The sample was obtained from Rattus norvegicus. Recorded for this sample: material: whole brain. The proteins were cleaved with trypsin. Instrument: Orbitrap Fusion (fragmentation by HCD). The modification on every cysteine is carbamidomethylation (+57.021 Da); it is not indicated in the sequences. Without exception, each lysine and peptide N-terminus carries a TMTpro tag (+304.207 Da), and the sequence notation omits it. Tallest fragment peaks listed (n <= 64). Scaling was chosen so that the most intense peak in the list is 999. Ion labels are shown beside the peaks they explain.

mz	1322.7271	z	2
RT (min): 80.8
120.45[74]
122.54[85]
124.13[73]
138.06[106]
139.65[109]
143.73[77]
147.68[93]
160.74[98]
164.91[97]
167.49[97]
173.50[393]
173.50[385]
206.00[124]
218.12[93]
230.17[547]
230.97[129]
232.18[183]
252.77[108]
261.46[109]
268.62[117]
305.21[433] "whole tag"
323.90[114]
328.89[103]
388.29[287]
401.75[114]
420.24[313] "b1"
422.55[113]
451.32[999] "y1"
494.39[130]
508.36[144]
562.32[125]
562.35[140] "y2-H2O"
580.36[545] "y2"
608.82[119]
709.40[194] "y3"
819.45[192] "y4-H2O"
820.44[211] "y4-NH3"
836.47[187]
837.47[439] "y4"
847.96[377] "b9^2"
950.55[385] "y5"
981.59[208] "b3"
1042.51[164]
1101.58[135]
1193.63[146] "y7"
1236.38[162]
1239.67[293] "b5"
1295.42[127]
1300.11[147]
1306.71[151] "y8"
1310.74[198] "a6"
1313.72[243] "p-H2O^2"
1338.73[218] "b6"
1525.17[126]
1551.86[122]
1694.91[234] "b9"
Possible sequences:
1. DKEEEVIQDIQEEK (confidence 99%)
Calculated mass: 2643.4425 Da | Precursor error: -1.1 ppm | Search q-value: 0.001 | Organism: Rattus norvegicus | Residues whose order the peaks leave open: K2-E3, Q8-D9